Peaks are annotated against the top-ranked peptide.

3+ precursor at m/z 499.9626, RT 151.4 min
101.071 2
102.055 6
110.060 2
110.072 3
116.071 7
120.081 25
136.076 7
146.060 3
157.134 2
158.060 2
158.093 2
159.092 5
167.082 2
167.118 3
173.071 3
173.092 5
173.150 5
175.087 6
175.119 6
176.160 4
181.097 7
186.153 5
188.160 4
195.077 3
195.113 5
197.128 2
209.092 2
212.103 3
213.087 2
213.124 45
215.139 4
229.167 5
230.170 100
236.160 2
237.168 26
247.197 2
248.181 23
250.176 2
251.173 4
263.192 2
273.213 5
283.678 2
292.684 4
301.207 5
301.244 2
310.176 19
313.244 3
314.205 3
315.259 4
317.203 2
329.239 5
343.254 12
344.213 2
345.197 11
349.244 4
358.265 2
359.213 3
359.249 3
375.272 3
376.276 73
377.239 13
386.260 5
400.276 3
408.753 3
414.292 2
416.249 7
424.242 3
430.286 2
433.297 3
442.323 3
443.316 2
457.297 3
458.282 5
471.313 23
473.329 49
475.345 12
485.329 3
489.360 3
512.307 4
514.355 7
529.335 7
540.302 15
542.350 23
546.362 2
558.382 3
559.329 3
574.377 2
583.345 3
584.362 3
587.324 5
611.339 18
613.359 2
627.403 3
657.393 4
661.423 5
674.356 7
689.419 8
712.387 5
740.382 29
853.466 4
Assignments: 102.055 = E immonium; 120.081 = F immonium; 136.076 = Y immonium; 230.170 = cleaved tag; 237.168 = y2(2+); 314.205 = y4-18(2+); 349.244 = a1; 358.265 = y1-18; 359.249 = y1-17; 376.276 = y1; 377.239 = b1; 473.329 = y2; 512.307 = a2; 540.302 = b2; 574.377 = y3; 583.345 = a3; 611.339 = b3; 627.403 = y4-18; 712.387 = a4; 740.382 = b4; 853.466 = b5
Peptide matches:
#1 [+229.1629]-FYAELATPK[+229.1629] (prob. 99%)
Mods: a TMT 6/10/11-plex tag on the N-terminus and a TMT 6/10/11-plex tag on K9
Molecular formula: C66[13C]8H114N12[15N]2O18
Calculated monoisotopic mass: 1496.8645 Da
Bond coverage: 8 of 8
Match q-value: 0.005
Measured neutral mass: 1496.866 Da

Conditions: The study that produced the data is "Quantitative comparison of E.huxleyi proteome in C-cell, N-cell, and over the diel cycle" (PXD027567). Material from Emiliania huxleyi was analysed. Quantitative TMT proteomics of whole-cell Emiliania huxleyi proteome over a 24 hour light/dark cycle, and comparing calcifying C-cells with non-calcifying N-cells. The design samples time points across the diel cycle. Proteins were cut into peptides with trypsin. The measurements used Q Exactive HF as the mass spectrometer and HCD for fragmentation.